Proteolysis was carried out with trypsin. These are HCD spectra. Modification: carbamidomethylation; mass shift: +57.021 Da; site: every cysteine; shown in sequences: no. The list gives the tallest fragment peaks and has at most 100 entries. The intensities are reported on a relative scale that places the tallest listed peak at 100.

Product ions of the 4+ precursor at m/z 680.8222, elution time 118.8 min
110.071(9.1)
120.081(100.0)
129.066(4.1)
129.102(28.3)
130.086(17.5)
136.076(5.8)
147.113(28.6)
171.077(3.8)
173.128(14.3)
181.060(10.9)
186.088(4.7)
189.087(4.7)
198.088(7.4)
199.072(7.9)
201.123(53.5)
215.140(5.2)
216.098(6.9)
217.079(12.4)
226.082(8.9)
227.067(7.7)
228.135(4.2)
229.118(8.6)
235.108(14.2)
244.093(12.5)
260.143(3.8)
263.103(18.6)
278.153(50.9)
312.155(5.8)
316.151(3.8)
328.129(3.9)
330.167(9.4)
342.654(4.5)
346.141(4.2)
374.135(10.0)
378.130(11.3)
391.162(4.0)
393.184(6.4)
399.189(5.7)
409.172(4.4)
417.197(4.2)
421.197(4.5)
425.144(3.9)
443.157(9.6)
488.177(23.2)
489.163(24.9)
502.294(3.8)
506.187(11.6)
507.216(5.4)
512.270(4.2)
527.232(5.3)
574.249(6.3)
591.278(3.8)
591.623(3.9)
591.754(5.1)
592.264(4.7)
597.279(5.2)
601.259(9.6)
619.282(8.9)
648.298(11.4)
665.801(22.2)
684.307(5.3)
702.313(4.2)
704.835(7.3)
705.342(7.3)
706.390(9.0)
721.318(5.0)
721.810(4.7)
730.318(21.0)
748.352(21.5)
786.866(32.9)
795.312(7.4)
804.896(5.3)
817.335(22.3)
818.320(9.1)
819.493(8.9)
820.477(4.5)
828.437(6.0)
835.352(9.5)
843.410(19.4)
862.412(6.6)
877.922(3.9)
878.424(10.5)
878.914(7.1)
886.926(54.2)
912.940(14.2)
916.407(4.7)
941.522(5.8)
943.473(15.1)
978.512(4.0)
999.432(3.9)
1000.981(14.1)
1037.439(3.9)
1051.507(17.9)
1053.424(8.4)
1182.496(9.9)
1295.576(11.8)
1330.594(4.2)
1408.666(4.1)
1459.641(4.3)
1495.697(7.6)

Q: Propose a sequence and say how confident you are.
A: QDFN[Deamidated]ITDISLLEHRLECGANDMK
Confidence: 99%

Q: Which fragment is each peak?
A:
110.07 imm H
120.08 imm F
129.07 internal-GA
129.10 y1-H2O
130.09 y1-NH3
147.11 y1
173.13 internal-IS-CO
186.09 internal-AN
201.12 internal-IS
215.14 internal-IT
216.10 a2
226.08 b2-H2O
227.07 b2-NH3
229.12 internal-N[Deamidated]I
235.11 internal-DF-CO
244.09 b2
260.14 y2-H2O
263.10 internal-DF
278.15 y2
312.16 internal-N[Deamidated]IT-H2O
316.15 internal-DIS
330.17 internal-N[Deamidated]IT
374.14 b3-NH3
378.13 internal-DFN[Deamidated]
391.16 b3
393.18 y3
417.20 internal-TDIS
488.18 b4-H2O
489.16 b4-NH3
506.19 b4
507.22 y4
591.28 a5
591.62 y15³⁺
597.28 y10²⁺
601.26 b5-H2O
619.28 b5
665.80 y11²⁺
702.31 b6-H2O
721.32 y12-H2O²⁺
721.81 y12-NH3²⁺
730.32 y12²⁺
786.87 y13²⁺
795.31 y7
817.34 b7-H2O
818.32 b7-NH3
835.35 b7
843.41 y14²⁺
877.92 y15-H2O²⁺
878.42 y15-NH3²⁺
886.93 y15²⁺
943.47 y16²⁺
1000.98 y17²⁺
1037.44 y9
1051.51 y18²⁺
1330.59 y11
1459.64 y12

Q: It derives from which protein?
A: Uromodulin (UMOD, P07911), residues 319 to 341.

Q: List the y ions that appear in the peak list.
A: y1, y2, y3, y4, y7, y9, y10, y11, y12, y13, y14, y15, y16, y17 and y18.

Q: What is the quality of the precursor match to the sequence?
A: Taking 680.8218 as the calculated m/z, the error equals +0.6 ppm.